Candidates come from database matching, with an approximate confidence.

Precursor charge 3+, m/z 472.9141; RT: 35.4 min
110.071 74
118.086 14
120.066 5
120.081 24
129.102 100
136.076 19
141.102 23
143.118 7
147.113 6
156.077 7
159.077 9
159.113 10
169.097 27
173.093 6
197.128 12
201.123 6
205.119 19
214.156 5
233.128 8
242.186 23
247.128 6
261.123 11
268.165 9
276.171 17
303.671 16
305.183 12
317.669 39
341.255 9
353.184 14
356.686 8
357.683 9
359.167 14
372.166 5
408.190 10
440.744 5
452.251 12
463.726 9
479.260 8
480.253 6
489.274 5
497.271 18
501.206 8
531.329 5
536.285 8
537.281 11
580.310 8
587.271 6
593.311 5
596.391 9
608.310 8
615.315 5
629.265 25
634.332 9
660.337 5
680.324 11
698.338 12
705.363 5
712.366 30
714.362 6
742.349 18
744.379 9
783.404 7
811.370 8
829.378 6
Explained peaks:
- y1 +T, 120.066
- y3 +KG, 305.183
- y4 +F, 452.251
- y5 +Y, 615.315
- y6 +P, 712.366
- y6++, 356.686
- y7 +A, 783.404
- y12++, 660.337
- b2 +PA, 169.097
- b3 +V, 268.165
- b5 +TQ, 497.271
- b6 +H, 634.332
- b6++, 317.669
- b7 +A, 705.363
- b7++, 353.184
- y2-H2O, 159.077
- b5-H2O, 479.260
- a2, 141.102
- int VT, 201.123
- int PY-CO, 233.128
- int PY, 261.123
- int FK, 276.171
- int PYF, 408.190
- int PYFK, 536.285
- int PYFKG, 593.311
- imm. H, 110.071
- imm. F, 120.081
- imm. Y, 136.076
Peptide call: PAVTQHAPYFKGT
Confidence: high
PTMs: none | Elemental formula: C66H97N17O18 | Theoretical neutral mass: 1415.7197 Da | Precursor error: +0.5 ppm | Explained intensity: 49% | Bond coverage: 10 of 12 | Precursor neutral mass: 1415.720 Da | Order taken from the database: T4-Q5, K11-G12

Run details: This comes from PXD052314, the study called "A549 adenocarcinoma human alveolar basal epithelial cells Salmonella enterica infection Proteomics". The study's record names Escherichia coli and Homo sapiens. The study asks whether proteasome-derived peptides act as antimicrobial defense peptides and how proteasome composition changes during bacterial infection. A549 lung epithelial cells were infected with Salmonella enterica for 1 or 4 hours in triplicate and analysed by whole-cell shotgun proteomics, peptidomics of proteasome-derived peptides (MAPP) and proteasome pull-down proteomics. Experimental condition: strain: A549; material: cells. Measurement was carried out with no protease digestion. The instrument was Orbitrap Exploris 480, and the fragmentation method was HCD.